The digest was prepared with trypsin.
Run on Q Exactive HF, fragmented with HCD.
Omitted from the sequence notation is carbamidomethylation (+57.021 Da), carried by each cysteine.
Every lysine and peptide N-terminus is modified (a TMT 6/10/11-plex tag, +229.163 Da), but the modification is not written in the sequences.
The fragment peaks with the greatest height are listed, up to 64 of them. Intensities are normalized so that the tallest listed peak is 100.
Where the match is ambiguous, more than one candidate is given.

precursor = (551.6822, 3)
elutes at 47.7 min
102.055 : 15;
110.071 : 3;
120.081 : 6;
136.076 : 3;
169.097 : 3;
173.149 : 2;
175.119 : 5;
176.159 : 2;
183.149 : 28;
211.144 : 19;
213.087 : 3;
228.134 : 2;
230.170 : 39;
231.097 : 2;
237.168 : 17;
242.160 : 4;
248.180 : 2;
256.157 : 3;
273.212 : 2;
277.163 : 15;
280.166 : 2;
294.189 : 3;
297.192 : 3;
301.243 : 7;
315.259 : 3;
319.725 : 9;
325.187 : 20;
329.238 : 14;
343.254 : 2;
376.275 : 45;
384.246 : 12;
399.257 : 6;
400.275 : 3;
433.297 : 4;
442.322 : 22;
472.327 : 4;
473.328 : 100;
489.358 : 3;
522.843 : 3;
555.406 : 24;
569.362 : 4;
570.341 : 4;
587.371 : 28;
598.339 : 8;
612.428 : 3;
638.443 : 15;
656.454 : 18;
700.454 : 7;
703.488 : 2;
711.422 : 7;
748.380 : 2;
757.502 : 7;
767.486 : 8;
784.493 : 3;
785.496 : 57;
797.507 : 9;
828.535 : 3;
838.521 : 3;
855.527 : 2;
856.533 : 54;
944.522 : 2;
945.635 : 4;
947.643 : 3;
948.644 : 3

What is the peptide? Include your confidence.
1) VLLTEAPLNPK [high]

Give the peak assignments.
473.328 -> y2 | 785.496 -> b5 | 856.533 -> b6 | 376.275 -> y1 | 230.170 -> intact tag | 183.149 -> internal-PL-CO | 587.371 -> y3 | 555.406 -> b3 | 442.322 -> b2 | 325.187 -> internal-PLN | 211.144 -> internal-PL | 656.454 -> b4 | 237.168 -> y2^2+ | 102.055 -> immonium E | 638.443 -> b4-H2O | 329.238 -> b1 | 797.507 -> y5 | 767.486 -> b5-H2O | 700.454 -> y4 | 301.243 -> a1 | 757.502 -> a5 | 399.257 -> y5^2+ | 569.362 -> y3-H2O | 570.341 -> y3-NH3 | 169.097 -> internal-AP | 828.535 -> a6 | 213.087 -> internal-TE-H2O | 294.189 -> y3^2+ | 838.521 -> b6-H2O | 228.134 -> internal-LN | 231.097 -> internal-TE

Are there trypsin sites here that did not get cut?
None present.

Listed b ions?
b1, b2, b3, b4, b5 and b6.